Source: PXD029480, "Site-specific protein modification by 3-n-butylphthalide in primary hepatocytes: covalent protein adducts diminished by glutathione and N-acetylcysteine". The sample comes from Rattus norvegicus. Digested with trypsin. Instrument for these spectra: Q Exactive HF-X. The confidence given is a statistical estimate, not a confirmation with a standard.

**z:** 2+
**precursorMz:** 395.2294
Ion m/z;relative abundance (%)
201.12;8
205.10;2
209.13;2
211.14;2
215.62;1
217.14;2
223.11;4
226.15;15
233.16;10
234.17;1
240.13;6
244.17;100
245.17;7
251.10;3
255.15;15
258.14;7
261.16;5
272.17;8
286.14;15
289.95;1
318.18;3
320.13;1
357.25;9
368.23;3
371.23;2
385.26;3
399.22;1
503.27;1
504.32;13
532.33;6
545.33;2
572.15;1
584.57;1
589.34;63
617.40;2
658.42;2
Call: DGLFIPK
Confidence: good, 95%
Formula: C38H60N8O10
Calculated monoisotopic mass: 788.4432 Da
Error: +1.3 ppm
Bond coverage: 4 of 6
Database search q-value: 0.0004
From protein: Cytochrome P450 3A2 (Cyp3a2, P05183)
Protein positions: 385-391
Species: Rattus norvegicus
Observed mass: 788.444 Da
Specificity: one end was not made by the enzyme
Order not shown by the fragments: D1-G2, P6-K7
What each peak is: y2 = 244.17, a3 = 258.14, internal-LF = 261.16, b3 = 286.14, internal-GLF = 318.18, y3 = 357.25, y4 = 504.32, y5 = 617.40